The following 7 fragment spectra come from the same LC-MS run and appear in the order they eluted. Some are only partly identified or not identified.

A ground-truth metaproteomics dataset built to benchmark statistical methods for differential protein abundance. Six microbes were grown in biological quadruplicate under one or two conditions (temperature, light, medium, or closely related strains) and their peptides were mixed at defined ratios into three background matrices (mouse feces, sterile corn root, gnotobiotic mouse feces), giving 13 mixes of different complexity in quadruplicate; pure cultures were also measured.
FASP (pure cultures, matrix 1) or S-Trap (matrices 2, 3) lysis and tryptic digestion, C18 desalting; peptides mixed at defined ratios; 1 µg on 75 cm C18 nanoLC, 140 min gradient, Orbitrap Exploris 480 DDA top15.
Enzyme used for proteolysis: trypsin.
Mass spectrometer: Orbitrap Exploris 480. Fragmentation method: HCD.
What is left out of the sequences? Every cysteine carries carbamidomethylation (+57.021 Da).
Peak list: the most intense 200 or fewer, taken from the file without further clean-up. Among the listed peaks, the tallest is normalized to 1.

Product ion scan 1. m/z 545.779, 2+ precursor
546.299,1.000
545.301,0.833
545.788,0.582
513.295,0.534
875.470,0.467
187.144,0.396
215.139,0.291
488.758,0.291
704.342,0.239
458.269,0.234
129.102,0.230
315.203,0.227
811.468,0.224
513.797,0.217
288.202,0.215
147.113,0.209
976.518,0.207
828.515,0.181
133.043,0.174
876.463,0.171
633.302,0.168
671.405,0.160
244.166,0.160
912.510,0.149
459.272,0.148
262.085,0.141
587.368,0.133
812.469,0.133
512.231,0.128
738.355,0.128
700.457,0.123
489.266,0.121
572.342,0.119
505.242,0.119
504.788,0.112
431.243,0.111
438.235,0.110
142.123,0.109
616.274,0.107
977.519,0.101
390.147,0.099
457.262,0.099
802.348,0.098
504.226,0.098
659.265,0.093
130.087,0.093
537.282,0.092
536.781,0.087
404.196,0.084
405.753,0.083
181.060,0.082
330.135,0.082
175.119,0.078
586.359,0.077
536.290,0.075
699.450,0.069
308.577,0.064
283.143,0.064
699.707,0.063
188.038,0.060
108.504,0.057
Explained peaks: no ion series assigned
Best hit: unassigned
Seems to contain ions of: CHTIM(ox)NCAQTCPK, 3+, precursor 546.23. Ions: 147.113 is y1; 244.166 is y2; 404.196 is y3; 505.242 is y4; 512.231 is b4; 633.302 is y5; 659.265 is b5; 704.342 is y6

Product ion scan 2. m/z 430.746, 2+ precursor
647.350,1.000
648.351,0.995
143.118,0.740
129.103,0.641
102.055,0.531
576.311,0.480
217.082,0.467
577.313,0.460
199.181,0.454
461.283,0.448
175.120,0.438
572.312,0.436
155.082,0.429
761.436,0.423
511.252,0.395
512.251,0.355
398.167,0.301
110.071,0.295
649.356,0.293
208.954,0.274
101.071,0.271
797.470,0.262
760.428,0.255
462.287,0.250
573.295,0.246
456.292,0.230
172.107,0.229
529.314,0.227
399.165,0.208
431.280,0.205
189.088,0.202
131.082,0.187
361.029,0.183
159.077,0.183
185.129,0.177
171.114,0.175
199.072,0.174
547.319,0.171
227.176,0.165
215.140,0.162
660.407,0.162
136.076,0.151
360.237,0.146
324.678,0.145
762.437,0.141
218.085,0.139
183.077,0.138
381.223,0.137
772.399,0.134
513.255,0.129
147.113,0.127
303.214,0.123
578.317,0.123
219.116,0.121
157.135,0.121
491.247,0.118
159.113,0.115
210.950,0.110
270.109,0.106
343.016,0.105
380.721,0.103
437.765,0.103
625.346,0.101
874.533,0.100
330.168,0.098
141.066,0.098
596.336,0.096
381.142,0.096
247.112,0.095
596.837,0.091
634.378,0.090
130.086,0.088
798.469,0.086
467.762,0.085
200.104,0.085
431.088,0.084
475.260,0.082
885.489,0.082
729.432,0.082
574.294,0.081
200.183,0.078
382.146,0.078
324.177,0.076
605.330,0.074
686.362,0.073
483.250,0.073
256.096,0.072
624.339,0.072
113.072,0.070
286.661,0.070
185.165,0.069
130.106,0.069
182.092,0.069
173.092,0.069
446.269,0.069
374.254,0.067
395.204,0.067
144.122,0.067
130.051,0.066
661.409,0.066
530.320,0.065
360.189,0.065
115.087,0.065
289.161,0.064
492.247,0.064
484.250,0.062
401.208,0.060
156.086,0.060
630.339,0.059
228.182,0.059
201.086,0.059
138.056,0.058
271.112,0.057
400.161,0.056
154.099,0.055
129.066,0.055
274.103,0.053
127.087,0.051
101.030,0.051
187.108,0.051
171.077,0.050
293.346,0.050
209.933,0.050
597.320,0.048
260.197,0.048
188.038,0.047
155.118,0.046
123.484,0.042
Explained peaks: 175.120 is y1; 446.269 is y4; 547.319 is y5; 660.407 is y6; 201.086 is b2; 573.295 is b6; 686.362 is b7; 529.314 is y5-H2O; 183.077 is b2-H2O; 102.055 is a1; 173.092 is a2; 530.320 is y5-H2O isotope; 574.294 is b6 isotope; 661.409 is y6 isotope
Best hit: EALTASLR
Confidence in the match: 60%
Other possibilities: -
Probably co-isolated: QASEIIADSAKR, 3+, precursor 430.23. Ions: 200.104 is b2; 303.214 is y2; 374.254 is y3; 461.283 is y4; 576.311 is y5; 647.350 is y6; 760.428 is y7

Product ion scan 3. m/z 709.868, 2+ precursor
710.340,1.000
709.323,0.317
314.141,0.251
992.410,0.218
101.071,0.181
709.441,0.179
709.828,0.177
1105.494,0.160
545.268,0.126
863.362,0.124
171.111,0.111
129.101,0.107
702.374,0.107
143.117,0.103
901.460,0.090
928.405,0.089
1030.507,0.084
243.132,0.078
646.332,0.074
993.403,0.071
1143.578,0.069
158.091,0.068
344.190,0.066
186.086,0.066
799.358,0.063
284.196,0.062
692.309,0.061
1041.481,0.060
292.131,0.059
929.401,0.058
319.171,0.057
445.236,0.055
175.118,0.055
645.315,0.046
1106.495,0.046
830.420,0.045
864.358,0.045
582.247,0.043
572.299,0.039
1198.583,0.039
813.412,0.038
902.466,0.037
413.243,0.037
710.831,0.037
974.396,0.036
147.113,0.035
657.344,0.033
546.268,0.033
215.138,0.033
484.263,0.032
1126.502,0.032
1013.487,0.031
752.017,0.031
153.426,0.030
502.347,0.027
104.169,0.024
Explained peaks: no ion series assigned
Best hit: unidentified
Seems to contain ions of: NAQIEGNM(ox)PEGSR, 2+, precursor 709.82. Ions: 175.118 is y1; 186.086 is b2; 319.171 is y3; 545.268 is y5; 863.362 is y8; 992.410 is y9; 1105.494 is y10

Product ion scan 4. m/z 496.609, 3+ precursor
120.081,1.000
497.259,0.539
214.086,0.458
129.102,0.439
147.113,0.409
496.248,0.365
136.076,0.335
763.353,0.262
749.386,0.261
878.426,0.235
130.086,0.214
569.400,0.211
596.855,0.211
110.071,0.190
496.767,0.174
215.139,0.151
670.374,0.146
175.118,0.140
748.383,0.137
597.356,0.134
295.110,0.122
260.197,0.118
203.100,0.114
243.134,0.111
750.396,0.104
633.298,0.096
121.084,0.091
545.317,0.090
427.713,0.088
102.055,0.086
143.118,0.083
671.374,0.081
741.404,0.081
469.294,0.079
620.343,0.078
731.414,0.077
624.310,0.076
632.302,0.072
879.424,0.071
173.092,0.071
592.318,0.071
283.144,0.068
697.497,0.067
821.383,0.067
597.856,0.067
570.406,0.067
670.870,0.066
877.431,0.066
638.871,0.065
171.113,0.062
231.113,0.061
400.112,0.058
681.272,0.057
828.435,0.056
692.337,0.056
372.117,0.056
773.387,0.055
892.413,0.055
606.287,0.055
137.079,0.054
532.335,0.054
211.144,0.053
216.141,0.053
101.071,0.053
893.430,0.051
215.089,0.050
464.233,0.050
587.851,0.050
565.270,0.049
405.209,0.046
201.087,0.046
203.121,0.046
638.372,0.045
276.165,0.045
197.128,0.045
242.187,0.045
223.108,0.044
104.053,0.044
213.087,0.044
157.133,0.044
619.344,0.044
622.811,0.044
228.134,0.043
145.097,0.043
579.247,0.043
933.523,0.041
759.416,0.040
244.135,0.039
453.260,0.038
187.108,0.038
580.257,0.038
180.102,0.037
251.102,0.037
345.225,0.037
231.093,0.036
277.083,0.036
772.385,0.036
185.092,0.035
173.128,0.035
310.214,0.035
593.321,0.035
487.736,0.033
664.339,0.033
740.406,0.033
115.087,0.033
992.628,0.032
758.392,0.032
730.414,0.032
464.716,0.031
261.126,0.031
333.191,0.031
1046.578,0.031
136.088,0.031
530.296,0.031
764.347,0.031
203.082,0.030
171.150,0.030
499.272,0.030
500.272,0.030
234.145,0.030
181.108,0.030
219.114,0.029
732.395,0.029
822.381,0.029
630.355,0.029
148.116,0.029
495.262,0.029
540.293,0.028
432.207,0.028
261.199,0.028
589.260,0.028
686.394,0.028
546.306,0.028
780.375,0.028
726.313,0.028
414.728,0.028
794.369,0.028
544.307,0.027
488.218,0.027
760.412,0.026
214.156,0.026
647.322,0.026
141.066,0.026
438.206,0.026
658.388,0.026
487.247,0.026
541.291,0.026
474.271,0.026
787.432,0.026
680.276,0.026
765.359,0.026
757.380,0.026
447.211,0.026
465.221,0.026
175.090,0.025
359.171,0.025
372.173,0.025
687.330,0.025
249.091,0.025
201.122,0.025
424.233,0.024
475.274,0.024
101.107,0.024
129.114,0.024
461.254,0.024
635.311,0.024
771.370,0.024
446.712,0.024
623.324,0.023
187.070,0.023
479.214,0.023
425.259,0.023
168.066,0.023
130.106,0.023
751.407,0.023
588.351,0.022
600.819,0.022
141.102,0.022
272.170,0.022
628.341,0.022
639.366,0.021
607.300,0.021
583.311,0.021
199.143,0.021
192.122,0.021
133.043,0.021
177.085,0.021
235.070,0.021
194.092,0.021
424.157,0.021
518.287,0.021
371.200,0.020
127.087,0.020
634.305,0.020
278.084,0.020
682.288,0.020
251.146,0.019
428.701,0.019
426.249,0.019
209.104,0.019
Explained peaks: no ion series assigned
Best hit: unassigned

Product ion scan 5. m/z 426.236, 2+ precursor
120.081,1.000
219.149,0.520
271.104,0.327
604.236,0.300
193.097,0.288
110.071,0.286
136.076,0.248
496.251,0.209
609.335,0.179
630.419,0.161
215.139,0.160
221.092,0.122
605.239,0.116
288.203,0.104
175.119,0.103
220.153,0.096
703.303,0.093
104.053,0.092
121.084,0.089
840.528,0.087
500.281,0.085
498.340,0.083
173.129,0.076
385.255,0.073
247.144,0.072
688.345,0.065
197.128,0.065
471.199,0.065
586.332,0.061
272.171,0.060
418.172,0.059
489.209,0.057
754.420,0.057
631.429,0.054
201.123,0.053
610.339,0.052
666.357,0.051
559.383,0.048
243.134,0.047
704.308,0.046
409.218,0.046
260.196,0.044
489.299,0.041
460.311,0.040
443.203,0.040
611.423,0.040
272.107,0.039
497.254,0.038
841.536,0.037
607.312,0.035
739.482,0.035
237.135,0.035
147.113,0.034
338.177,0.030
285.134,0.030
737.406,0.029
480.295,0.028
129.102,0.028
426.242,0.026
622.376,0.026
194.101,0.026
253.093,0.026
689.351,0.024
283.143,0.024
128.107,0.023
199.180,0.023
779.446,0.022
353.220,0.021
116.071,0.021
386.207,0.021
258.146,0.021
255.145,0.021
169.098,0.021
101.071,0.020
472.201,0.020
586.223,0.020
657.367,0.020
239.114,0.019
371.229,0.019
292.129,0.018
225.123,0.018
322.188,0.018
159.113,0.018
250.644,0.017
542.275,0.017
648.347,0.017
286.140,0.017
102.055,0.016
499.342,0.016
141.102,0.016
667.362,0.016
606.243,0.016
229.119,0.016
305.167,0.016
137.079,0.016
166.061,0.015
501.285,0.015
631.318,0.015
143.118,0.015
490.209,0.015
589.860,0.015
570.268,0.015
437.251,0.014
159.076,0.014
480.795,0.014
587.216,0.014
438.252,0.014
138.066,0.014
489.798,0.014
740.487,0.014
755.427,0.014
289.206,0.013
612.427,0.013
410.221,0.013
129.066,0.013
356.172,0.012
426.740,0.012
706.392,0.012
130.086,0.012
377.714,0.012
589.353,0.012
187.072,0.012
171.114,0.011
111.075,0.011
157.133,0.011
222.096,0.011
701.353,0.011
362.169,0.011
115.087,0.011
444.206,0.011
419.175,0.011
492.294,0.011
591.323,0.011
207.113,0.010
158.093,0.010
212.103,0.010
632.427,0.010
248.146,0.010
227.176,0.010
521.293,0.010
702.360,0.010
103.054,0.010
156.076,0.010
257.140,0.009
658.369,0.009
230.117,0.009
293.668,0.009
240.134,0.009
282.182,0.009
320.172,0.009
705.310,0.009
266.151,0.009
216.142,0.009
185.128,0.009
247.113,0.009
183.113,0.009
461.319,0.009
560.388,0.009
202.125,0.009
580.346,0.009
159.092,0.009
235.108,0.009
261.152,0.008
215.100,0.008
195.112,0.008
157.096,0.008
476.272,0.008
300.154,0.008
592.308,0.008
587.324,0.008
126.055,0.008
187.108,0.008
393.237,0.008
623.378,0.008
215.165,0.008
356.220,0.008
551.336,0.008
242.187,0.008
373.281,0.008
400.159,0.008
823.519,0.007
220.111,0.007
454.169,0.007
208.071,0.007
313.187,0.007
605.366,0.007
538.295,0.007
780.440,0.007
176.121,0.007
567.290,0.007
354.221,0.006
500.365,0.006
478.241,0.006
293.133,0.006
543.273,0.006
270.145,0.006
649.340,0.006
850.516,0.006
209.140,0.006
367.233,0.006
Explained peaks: 175.119 is y1; 322.188 is y2; 409.218 is y3; 496.251 is y4; 609.335 is y5; 243.134 is b2; 356.220 is b3; 158.093 is y1-NH3; 478.241 is y4-H2O; 591.323 is y5-H2O; 592.308 is y5-NH3; 225.123 is b2-H2O; 102.055 is a1; 215.139 is a2; 120.081 is immonium F; 121.084 is immonium F isotope; 176.121 is y1 isotope; 216.142 is a2 isotope; 410.221 is y3 isotope; 497.254 is y4 isotope; 610.339 is y5 isotope
Best hit: EILSSFR
Confidence in the match: 85%
Other possibilities: -
Modified residues: none
Formula: C38H62N10O12
Theoretical neutral mass: 850.4549 Da
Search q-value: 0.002
Probably co-isolated: VTVHTQIILPR, 3+, precursor 426.26. Ions: 201.123 is b2; 272.171 is y2; 385.255 is y3; 437.251 is b4; 498.340 is y4; 538.295 is b5; 611.423 is y5; 666.357 is b6; 739.482 is y6; 779.446 is b7; 840.528 is y7

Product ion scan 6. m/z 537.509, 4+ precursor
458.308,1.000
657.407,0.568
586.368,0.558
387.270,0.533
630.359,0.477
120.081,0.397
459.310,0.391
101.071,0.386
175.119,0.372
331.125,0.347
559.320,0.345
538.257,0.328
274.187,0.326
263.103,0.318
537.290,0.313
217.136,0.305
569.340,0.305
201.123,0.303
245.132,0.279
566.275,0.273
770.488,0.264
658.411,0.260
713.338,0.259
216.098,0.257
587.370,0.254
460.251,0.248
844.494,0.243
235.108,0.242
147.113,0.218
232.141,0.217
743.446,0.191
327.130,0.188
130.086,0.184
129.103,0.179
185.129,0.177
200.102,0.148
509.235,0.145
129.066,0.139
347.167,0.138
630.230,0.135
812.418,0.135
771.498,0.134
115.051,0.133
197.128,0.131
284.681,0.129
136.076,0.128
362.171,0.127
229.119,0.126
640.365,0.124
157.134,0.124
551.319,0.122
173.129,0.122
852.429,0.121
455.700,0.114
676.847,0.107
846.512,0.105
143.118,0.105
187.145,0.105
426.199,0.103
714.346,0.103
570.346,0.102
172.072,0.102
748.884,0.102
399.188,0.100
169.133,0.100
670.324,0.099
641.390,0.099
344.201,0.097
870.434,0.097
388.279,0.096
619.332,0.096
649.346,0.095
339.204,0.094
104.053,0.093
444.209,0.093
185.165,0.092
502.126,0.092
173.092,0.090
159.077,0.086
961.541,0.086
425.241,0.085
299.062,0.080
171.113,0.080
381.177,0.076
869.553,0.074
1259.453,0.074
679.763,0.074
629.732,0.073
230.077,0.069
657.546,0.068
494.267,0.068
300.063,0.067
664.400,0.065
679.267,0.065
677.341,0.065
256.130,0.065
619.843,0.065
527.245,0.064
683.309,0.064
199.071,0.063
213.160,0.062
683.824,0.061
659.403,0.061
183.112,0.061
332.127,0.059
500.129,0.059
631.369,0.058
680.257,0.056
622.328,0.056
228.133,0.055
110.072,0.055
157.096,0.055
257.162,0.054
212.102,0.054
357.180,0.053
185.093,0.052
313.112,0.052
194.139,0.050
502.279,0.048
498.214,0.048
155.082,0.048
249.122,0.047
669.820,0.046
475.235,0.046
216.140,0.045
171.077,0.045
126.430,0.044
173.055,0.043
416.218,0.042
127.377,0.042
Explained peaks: no ion series assigned
Best hit: not identified
Seems to contain ions of: MIVPNDVTIAVIDGR, 3+, precursor 538.30. Ions: 175.119 is y1; 232.141 is y2; 245.132 is b2; 344.201 is b3; 347.167 is y3; 460.251 is y4; 559.320 is y5; 630.359 is y6; 670.324 is b6; 743.446 is y7; 844.494 is y8; 870.434 is b8

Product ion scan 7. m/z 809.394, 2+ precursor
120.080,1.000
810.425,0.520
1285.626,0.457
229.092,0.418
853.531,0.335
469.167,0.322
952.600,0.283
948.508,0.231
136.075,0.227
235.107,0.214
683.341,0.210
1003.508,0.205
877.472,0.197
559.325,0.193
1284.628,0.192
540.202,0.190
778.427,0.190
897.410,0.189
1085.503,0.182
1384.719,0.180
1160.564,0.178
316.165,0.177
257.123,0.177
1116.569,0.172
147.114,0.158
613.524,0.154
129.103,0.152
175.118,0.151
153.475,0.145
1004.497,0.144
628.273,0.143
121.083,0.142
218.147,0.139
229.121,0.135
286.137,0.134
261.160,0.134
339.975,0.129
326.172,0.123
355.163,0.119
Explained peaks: no ion series assigned
Best hit: unidentified